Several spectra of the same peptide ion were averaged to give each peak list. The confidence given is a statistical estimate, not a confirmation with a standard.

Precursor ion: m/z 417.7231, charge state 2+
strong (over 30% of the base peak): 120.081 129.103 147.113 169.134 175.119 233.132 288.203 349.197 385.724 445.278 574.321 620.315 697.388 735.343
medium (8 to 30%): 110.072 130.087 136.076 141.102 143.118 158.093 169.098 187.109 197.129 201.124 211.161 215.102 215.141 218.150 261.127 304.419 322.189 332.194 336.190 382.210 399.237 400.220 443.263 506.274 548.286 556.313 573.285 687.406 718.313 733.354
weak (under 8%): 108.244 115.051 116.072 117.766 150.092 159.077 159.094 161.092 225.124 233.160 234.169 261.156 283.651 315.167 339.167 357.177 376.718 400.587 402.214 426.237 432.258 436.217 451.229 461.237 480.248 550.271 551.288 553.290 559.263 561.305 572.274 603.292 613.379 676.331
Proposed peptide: M(+15.99)LELNAK, 99%
PTMs: oxidation on M1 | Protein's organism: Escherichia coli
What each peak is: 385.724 is precursor-CH4SO²⁺, 233.132 is a2, 574.321 is y5, 129.103 is y1-H2O, 147.113 is y1, 445.278 is y4, 130.087 is y1-NH3, 218.150 is y2, 556.313 is y5-H2O, 332.194 is y3, 261.127 is b2, 687.406 is y6, 201.124 is y2-NH3, 197.129 is b2-CH4SO, 339.167 is int(ELN-H2O), 357.177 is int(ELN), 315.167 is y3-NH3

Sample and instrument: Sample origin: Escherichia coli. Method used for fragmentation: HCD.